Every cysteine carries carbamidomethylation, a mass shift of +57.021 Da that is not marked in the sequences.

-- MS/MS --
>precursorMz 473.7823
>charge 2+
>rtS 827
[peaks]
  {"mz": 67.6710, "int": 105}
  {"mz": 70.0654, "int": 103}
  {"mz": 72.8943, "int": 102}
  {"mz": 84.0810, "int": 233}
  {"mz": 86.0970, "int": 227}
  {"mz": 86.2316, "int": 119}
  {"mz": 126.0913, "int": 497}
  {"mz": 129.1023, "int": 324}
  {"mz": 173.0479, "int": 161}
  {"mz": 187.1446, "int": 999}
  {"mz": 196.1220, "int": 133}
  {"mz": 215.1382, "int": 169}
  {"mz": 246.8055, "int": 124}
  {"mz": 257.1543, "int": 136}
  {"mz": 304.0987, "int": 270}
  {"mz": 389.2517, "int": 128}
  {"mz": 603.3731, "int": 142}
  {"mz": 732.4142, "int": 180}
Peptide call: TLETLGGKK - 0.75
Fragment ions: a2 at 187.1446, y1-H2O at 129.1023, K-NH3 immonium at 84.0810, L/I immonium at 86.0970, y7 at 732.4142, b2 at 215.1382, y6 at 603.3731, y4 at 389.2517

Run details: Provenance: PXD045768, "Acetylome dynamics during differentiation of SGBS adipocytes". The biological material was derived from Homo sapiens. The sample: strain: SGBS; material: differentiating adipocytes (cells); treatment: adipogenic differentiation; extract: acetyl-lysine immunoaffinity enriched peptides. Peptides were generated by digestion with trypsin. Acquired on Q Exactive HF.